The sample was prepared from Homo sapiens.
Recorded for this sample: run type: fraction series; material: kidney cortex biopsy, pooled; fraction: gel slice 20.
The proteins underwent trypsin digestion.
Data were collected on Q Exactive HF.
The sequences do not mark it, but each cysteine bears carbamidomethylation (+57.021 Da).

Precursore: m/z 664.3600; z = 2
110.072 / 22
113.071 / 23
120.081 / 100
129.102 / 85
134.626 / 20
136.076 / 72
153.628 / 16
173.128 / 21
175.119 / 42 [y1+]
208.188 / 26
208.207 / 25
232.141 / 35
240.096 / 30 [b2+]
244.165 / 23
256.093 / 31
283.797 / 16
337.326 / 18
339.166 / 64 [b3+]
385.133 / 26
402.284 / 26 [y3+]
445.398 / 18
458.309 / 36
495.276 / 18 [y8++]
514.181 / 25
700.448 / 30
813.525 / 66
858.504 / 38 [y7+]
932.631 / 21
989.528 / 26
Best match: [Gln->pyro-Glu]-QQVMDEVIKVR
Assignment confidence: high
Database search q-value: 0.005
Species: Homo sapiens
Stretches of unproven order: Q1-Q2, D5-I8, K9-V10